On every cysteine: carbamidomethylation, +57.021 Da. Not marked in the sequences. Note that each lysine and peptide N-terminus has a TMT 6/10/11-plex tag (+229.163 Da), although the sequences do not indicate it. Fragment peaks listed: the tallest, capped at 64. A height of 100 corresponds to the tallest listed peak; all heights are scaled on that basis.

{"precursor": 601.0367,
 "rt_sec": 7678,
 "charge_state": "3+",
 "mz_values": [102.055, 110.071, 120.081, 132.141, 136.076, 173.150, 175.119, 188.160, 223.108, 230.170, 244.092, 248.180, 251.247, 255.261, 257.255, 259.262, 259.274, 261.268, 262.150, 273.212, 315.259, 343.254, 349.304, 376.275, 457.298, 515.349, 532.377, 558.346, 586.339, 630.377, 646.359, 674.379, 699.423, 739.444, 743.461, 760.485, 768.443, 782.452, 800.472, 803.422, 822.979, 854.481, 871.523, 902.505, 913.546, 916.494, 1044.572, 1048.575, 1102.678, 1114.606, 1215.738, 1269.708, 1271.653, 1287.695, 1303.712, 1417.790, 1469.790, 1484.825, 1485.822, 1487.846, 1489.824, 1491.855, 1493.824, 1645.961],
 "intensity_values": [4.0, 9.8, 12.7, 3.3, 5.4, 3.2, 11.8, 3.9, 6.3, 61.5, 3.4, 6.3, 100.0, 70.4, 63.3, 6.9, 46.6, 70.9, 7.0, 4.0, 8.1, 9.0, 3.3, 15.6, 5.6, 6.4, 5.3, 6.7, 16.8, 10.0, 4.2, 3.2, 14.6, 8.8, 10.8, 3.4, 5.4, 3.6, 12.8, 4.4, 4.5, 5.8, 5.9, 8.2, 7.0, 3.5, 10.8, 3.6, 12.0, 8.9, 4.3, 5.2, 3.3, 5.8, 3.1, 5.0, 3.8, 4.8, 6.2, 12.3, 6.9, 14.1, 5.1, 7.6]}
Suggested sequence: LNELTLQIDRK (prob. 99%)
Modifications: only the fixed ones
Mass error: +0.4 ppm
From protein: Kinesin-like protein (MGAL_10B045046, A0A8B6GL53)
Position in protein: 772-782
Order not fixed by the main ion series: L6-Q7, I8-D9
Peak assignments: cleaved tag = 230.17, b3 = 586.34, y1 = 376.28, b4 = 699.42, b5 = 800.47, y7 = 1102.68, y4-17 = 743.46, y3-17 = 630.38, b1 = 343.25, a1 = 315.26, a3 = 558.35, y2-17 = 515.35, y5-17 = 871.52, b2 = 457.30, y2 = 532.38, Imm-E = 102.06, y4 = 760.49

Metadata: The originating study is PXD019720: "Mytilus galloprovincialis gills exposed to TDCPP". This one is from Mytilus galloprovincialis. Conditions of this sample: run type: fraction series; material: gills; mixed conditions: control, solvent control (acetone) and TDCPP 10 µg/L at 7 and 28 days; extract: high pH reversed-phase peptide fraction; fraction: fraction 6. Digestion: trypsin. Acquired on LTQ Orbitrap Elite.